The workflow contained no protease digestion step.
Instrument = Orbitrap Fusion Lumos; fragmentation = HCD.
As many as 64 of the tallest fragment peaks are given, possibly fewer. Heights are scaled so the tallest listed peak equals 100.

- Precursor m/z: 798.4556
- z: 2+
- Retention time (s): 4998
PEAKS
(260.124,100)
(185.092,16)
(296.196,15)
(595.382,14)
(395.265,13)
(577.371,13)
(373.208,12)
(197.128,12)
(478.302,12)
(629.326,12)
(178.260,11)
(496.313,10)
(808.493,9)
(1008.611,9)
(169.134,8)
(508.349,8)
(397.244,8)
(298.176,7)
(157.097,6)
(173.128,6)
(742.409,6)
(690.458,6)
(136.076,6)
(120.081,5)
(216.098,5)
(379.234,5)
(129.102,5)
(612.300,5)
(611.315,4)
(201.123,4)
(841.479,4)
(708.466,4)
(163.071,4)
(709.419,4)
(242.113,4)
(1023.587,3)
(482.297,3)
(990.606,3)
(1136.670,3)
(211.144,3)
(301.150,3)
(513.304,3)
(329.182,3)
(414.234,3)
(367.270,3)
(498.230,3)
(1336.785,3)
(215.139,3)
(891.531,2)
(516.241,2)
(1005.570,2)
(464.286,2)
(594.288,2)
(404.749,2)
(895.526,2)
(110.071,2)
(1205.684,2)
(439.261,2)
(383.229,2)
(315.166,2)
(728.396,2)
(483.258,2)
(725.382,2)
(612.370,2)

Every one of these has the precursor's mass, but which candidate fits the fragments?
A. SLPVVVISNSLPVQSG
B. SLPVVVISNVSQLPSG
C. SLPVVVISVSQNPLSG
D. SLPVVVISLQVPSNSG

B
Compare the matched b and y ions: 7 for A, 11 for B, 8 for C and 7 for D.

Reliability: 0.99
Identified fragments:
* 260.124 = y3
* 185.092 = internal PS
* 296.196 = internal PVV
* 595.382 = b6
* 395.265 = internal PVVV
* 577.371 = b6-18
* 373.208 = y4
* 197.128 = internal PV
* 478.302 = b5-18
* 496.313 = b5
* 1008.611 = b10
* 169.134 = internal PV-28
* 508.349 = internal PVVVI
* 397.244 = b4
* 298.176 = b3
* 157.097 = internal PS-28
* 173.128 = a2
* 690.458 = b7-18
* 216.098 = internal SQ
* 379.234 = b4-18
* 201.123 = b2
* 708.466 = b7
* 163.071 = y2
* 242.113 = y3-18
* 990.606 = b10-18
* 211.144 = internal LP
* 301.150 = internal SNV
* 329.182 = internal SQL
* 414.234 = internal VISN
* 1336.785 = b13
* 891.531 = b9-18
* 1205.684 = b12-18
* 315.166 = internal ISN
* 483.258 = y5-18